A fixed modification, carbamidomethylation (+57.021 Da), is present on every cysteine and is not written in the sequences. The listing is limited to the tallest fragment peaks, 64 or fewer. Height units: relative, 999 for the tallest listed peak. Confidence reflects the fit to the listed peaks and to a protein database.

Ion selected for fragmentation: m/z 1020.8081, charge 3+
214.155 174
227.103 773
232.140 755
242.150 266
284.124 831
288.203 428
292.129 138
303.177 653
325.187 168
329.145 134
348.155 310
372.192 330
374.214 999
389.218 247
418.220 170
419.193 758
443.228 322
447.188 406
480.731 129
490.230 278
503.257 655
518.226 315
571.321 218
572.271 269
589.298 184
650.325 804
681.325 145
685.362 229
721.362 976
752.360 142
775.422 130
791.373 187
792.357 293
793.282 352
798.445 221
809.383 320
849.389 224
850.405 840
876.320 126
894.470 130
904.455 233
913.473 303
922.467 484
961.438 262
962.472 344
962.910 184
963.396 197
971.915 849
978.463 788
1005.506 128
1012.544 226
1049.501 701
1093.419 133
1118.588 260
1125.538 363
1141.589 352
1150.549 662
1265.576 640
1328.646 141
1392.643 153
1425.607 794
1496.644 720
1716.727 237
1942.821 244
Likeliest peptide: QLFAEYGLPVPEGYACDTAQEAFEAAGR, probability 99%
Mods: only the fixed ones; Molecular formula: C136H198N34O45S; Calculated monoisotopic mass: 3059.3971 Da; Precursor mass error: +1.8 ppm; Explained intensity: 80%; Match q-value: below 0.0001; Protein match: Succinate--CoA ligase [ADP-forming] subunit beta (sucC, B6EHV6); Protein positions: 10-37; Taxon: Aliivibrio salmonicida; Measured neutral mass: 3059.402 Da
Annotation:
214.155 a2
227.103 internal PE
232.140 y2
242.150 b2
284.124 internal PEG
292.129 internal GYA
303.177 y3
329.145 internal AQE
348.155 internal FAE
372.192 b3-NH3
374.214 y4
389.218 b3
419.193 internal AFEA
443.228 b4-NH3
447.188 internal PEGY
480.731 y9-H2O++
503.257 y5
518.226 internal PEGYA
572.271 b5-NH3
589.298 b5
650.325 y6
721.362 y7
752.360 b6
791.373 b7-H2O
792.357 b7-NH3
809.383 b7
850.405 y8
894.470 a8
904.455 b8-H2O
922.467 b8
961.438 y9-NH3
962.910 y18-H2O++
963.396 y18-NH3++
971.915 y18++
978.463 y9
1049.501 y10
1118.588 b10
1150.549 y11
1265.576 y12
1425.607 y13
1496.644 y14
1716.727 y16
1942.821 y18

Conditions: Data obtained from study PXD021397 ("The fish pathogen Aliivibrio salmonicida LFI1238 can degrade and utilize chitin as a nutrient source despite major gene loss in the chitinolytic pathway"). The sample was taken from Aliivibrio salmonicida LFI1238. Recorded for this sample: strain: LFI1238; medium: minimal medium with 1% beta-chitin as sole carbon source; time: mid-exponential phase. The digest was prepared with trypsin. Instrument: Q Exactive; fragmentation: HCD.